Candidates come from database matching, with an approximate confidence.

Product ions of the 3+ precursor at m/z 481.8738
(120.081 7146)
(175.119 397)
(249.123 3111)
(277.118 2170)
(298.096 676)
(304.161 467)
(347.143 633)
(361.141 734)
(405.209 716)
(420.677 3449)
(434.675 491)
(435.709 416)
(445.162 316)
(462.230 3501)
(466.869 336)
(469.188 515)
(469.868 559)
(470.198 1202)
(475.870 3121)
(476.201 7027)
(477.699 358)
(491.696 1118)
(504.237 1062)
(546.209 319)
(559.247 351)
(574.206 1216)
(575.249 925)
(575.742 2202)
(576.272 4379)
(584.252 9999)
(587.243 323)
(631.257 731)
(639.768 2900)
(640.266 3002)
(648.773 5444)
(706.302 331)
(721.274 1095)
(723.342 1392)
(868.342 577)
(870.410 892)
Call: FEC(+57.02)HFFNGTER (prob. 99%)
Elemental formula: C64H86N18O19S
Calculated mass: 1442.6037 Da
Neutral mass: 1442.600 Da
Stretches of unproven order: none
Annotated peaks: 584.252 is y9++; 120.081 is imm(F); 476.201 is prec-NH3+++; 648.773 is y10++; 576.272 is y5; 462.230 is y4; 475.870 is prec-H2O+++; 249.123 is a2; 640.266 is y10-NH3++; 639.768 is y10-H2O++; 575.742 is y9-NH3++; 277.118 is b2; 723.342 is y6; 574.206 is b4; 491.696 is b7++; 721.274 is b5; 504.237 is y8++; 575.249 is y9-H2O++; 870.410 is y7; 361.141 is b5++; 405.209 is y3; 298.096 is C(+57.02)H internal; 868.342 is b6; 434.675 is b6++; 304.161 is y2; 435.709 is y7++; 175.119 is y1; 559.247 is y5-NH3; 546.209 is a4; 445.162 is C(+57.02)HF internal

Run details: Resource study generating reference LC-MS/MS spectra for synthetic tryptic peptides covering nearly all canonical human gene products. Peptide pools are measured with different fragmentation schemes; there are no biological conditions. Sample details: run type: standard. Fragmentation used: HCD. Sample: chemically synthesised peptides.